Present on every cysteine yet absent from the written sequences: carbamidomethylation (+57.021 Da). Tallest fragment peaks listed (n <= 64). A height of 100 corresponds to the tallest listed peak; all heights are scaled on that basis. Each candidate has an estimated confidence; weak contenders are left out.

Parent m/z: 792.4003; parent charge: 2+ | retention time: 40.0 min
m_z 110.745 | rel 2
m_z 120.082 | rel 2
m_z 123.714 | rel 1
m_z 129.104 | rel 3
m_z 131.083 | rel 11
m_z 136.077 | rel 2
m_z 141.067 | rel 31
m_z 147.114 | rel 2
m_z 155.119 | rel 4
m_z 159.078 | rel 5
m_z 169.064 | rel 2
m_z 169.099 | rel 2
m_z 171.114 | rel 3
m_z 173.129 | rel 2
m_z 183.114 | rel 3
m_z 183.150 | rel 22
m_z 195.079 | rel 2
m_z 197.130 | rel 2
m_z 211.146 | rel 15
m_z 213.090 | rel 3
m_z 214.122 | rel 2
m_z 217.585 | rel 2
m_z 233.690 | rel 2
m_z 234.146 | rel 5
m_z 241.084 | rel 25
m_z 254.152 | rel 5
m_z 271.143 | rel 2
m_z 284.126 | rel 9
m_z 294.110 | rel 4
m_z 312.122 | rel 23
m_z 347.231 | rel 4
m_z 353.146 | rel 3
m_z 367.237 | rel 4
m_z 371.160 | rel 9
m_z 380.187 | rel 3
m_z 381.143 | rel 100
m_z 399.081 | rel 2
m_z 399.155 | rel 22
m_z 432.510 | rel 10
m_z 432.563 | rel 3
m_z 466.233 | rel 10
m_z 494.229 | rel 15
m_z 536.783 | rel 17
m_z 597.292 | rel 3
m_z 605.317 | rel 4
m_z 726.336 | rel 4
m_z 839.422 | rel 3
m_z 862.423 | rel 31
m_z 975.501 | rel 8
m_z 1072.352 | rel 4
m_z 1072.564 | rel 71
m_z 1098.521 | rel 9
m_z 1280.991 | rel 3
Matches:
* [Gln->pyro-Glu]-QEASLPLAGEEELSK (prob. 0.99)
Modified residues: cyclisation to pyroglutamate on the N-terminus
Elemental formula: C68H110N16O27
Monoisotopic mass: 1582.7726 Da
Explained intensity: 82%
Observed mass: 1582.786 Da
Fragment matches:
y1	147.114
y2	234.146
y3	347.231
y5	605.317
y8	862.423
y9	975.501
y10	1072.564
y10(2+)	536.783
b2	241.084
b3	312.122
b4	399.155
y1-18	129.104
b3-18	294.110
b4-18	381.143
b5-18	494.229
a2	213.090
a3	284.126
a4	371.160
internal AS-28	131.083
internal AS-18	141.067
internal AS	159.078
internal LP-28	183.150
internal LP	211.146
internal PLAGEE	597.292

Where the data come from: Sample origin: Homo sapiens. Which fragmentation method? HCD.